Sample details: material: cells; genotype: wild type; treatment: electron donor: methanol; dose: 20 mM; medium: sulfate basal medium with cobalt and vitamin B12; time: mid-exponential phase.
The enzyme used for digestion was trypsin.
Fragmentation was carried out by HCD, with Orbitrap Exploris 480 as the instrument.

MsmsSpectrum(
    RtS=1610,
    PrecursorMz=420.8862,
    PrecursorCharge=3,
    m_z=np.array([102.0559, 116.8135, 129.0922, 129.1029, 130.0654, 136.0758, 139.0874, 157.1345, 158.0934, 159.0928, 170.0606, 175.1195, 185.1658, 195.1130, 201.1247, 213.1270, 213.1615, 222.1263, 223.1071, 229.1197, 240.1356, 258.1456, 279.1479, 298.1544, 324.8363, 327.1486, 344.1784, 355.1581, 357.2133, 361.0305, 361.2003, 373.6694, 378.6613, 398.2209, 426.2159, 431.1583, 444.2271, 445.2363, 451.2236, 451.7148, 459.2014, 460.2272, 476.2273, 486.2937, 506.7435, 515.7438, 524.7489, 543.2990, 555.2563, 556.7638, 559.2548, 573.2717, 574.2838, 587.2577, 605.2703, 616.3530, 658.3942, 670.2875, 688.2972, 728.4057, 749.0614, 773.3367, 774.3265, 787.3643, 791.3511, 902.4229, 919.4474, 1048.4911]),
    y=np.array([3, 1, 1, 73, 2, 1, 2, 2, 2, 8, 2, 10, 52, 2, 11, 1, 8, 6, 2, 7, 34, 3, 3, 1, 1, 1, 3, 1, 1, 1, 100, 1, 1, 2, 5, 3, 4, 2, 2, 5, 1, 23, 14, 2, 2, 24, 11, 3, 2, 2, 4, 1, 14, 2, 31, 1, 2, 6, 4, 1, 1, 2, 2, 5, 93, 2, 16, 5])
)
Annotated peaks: y1 +R (175.1195); y2 +W (361.2003); y3 +D (476.2273); y4 +E (605.2703); y5 +W (791.3511); y6 +K (919.4474); y6++ (460.2272); y7 +E (1048.4911); y7++ (524.7489); y8++ +V (574.2838); b2 +LV (213.1615); y1-NH3 (158.0934); y3-NH3 (459.2014); y4-H2O (587.2577); y5-H2O (773.3367); y5-NH3 (774.3265); y6-NH3 (902.4229); y6-H2O++ (451.2236); y6-NH3++ (451.7148); y7-H2O++ (515.7438); a2 (185.1658); internal-VE-CO (201.1247); internal-VE (229.1197); internal-EK-H2O (240.1356); internal-EK (258.1456); internal-VEK (357.2133); internal-EKW-H2O (426.2159); internal-WED (431.1583); internal-EKW (444.2271); internal-VEKW (543.2990); internal-KWED (559.2548); internal-EKWE (573.2717); imm. E (102.0559); imm. W (159.0928)
Sequence: LVEKWEDWR
Match confidence: 99%
Mods: none | Formula: C59H85N15O16 | Calculated monoisotopic mass: 1259.6299 Da | Mass error: +5.5 ppm | Cleavages seen: 8 of 8 | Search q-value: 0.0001 | From protein: dITP/XTP pyrophosphatase (C3Y92_01530, A0A4P6HFV0) | Protein positions: 197-205 | Observed mass: 1259.637 Da | Residues whose order the peaks leave open: none